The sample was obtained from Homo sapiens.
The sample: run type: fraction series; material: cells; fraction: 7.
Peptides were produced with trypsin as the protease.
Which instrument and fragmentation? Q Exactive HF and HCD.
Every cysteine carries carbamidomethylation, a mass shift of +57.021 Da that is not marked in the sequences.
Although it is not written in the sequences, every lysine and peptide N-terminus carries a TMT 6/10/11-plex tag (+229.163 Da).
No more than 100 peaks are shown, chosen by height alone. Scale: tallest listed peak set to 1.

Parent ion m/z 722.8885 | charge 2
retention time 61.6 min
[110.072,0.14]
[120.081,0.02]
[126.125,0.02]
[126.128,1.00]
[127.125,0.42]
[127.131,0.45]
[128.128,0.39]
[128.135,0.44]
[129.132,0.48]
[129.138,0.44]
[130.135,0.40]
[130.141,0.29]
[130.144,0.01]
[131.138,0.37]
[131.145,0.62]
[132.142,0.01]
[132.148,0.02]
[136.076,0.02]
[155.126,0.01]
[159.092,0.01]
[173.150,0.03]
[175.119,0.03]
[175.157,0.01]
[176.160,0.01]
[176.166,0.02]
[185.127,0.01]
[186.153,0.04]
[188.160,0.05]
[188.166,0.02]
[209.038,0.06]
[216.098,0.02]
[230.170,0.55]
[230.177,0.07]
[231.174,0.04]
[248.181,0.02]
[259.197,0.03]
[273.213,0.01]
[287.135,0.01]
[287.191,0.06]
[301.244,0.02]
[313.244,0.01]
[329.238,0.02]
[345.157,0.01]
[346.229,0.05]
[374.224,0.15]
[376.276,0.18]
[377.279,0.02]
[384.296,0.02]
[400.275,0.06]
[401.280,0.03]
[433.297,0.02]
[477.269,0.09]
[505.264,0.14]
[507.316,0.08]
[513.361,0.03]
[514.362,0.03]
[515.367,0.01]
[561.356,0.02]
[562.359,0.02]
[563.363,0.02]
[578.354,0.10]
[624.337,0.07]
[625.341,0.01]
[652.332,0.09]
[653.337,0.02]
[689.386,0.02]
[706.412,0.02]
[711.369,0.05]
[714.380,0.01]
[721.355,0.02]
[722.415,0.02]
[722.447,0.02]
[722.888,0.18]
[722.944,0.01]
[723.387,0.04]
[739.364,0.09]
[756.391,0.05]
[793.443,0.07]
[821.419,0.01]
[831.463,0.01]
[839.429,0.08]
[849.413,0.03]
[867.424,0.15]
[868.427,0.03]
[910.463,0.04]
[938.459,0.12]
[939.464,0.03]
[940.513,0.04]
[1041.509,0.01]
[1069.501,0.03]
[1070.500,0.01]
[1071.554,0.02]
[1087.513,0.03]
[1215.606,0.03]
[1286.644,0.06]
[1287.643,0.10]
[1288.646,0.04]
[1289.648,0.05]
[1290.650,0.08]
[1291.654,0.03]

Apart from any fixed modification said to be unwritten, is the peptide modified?
Negative.

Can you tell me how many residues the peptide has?
Its length is 9 residues.

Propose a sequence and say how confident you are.
GSMFSQAMK, probability 99%

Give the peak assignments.
y1 376.276 | y2 507.316 | y3 578.354 | y4 706.412 | y5 793.443 | y6 940.513 | y7 1071.554 | b1 287.191 | b2 374.224 | b3 505.264 | b4 652.332 | b5 739.364 | b6 867.424 | b7 938.459 | b8 1069.501 | y4-17 689.386 | b6-18 849.413 | a1 259.197 | a2 346.229 | a3 477.269 | a4 624.337 | a5 711.369 | a6 839.429 | a7 910.463 | a8 1041.509 | p-17^2 714.380 | p^2 722.888 | int. SQ 216.098 | int. SQA 287.135 | immonium F 120.081 | intact tag 230.170 | reporter 126.125 | reporter 126.128 | reporter 127.125 | reporter 127.131 | reporter 128.128 | reporter 128.135 | reporter 129.132 | reporter 129.138 | reporter 130.135 | reporter 130.141 | reporter 130.144 | reporter 131.138 | reporter 131.145 | reporter M+1 132.142 | reporter M+1 132.148 | intact tag M+1 231.174 | y1 M+1 377.279 | a4 M+1 625.341 | b4 M+1 653.337 | p^2 M+1 723.387 | b6 M+1 868.427 | b7 M+1 939.464 | b8 M+1 1070.500

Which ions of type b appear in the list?
b1, b2, b3, b4, b5, b6, b7 and b8.